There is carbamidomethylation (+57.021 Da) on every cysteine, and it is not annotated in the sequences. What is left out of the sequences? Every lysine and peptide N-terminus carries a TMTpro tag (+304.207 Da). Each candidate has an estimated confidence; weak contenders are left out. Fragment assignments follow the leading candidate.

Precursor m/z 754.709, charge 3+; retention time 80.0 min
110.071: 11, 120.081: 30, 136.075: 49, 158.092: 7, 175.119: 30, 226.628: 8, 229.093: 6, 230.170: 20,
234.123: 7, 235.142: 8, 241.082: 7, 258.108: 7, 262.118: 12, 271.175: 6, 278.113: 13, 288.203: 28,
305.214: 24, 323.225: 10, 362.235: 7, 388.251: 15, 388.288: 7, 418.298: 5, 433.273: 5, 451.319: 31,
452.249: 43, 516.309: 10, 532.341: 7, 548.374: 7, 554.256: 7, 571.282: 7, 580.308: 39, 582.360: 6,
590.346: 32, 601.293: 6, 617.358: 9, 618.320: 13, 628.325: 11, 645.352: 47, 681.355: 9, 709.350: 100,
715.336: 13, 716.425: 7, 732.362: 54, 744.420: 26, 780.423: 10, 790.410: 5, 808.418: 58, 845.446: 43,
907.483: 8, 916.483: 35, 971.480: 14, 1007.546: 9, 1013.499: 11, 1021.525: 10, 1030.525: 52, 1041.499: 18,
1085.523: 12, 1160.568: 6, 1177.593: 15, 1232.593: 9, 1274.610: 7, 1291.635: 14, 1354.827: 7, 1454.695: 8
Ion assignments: 175.119: y1 +R; 288.203: y2 +I; 618.320: y5 +NSE; 732.362: y6 +N; 845.446: y7 +I; 916.483: y8 +A; 1030.525: y9 +N; 1177.593: y10 +F; 1291.635: y11 +N; 1454.695: y12 +Y; 452.249: b1 +M(ox); 580.308: b2 +Q; 709.350: b3 +E; 808.418: b4 +V; 971.480: b5 +Y; 1085.523: b6 +N; 1232.593: b7 +F; 158.092: y1-NH3; 271.175: y2-NH3; 601.293: y5-NH3; 715.336: y6-NH3; 1013.499: y9-NH3; 1160.568: y10-NH3; 1274.610: y11-NH3; 516.309: b2-CH4SO; 645.352: b3-CH4SO; 744.420: b4-CH4SO; 790.410: b4-H2O; 907.483: b5-CH4SO; 1021.525: b6-CH4SO; 681.355: a3; 780.423: a4; 229.093: internal NN; 234.123: internal NF-CO; 258.108: internal QE; 262.118: internal NF; 278.113: internal YN; 120.081: Imm-F; 136.075: Imm-Y; 305.214: whole tag
Best hit: M(ox)QEVYNFNAINNSEIR (confidence 99%)
Modifications: oxidation on M1
Bond coverage: 13 of 15
Protein: Leukotriene A-4 hydrolase (Lta4h, P24527)
Order taken from the database: N12-E14

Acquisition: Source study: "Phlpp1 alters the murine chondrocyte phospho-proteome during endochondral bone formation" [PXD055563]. The analysed material came from Mus musculus. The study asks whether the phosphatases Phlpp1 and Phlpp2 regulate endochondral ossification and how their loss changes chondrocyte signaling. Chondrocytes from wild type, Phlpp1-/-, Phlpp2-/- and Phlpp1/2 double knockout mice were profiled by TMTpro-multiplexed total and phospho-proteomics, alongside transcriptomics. Sample conditions: material: chondrocytes; extract: total protein (unenriched); fraction: 09. Proteolytic enzyme: trypsin. Data were collected on Orbitrap Fusion Lumos.